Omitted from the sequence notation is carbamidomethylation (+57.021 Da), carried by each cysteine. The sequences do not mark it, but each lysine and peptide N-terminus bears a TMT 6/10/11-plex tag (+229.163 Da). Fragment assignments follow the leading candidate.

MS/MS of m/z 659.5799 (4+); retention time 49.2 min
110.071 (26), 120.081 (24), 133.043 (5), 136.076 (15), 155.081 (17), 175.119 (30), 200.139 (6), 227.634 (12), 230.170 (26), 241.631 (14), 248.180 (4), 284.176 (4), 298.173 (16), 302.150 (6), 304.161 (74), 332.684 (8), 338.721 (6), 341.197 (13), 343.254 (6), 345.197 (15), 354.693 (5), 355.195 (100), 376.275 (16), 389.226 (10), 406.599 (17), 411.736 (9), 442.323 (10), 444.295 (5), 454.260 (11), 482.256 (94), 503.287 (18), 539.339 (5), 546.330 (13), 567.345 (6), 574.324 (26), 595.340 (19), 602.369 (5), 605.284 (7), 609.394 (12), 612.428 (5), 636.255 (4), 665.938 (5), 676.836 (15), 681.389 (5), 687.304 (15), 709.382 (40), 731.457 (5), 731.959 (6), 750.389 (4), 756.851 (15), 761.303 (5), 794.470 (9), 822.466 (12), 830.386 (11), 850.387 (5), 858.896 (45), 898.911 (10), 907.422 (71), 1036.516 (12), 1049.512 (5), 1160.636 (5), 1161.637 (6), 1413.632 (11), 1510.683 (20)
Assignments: {"imm. H": 110.071, "imm. F": 120.081, "imm. C(cam)": 133.043, "internal-PG": 155.081, "y1": 175.119, "intact tag": 230.170, "b2^2+": 241.631, "b3^2+": 298.173, "internal-PGF": 302.150, "y2": 304.161, "b1": 345.197, "b4^2+": 355.195, "b5^2+": 411.736, "a2": 454.260, "b2": 482.256, "a3": 567.345, "b3": 595.340, "y16^3+": 605.284, "y12^2+": 676.836, "a4": 681.389, "y6": 687.304, "b4": 709.382, "y13^2+": 756.851, "a5": 794.470, "b5": 822.466, "y14^2+": 830.386, "y15-17^2+": 850.387, "y15^2+": 858.896, "y16-17^2+": 898.911, "y16^2+": 907.422, "y9-17": 1036.516}
Ranking:
- DHINLPGFCGQNPLRGPNDER (prob. 0.99)
Modified residues: only the fixed ones; Explained intensity: 72%; Bonds covered: 12 of 20; Precursor neutral mass: 2634.290 Da; Order taken from the database: G10-R15, G16-D19

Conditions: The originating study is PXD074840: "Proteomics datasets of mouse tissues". The sample was taken from Mus musculus. Conditions of this sample: strain: C57BL/6N; sex: male and female mixed in TMT set. The proteins underwent trypsin digestion. Recorded with HCD fragmentation (instrument: Orbitrap Exploris 240).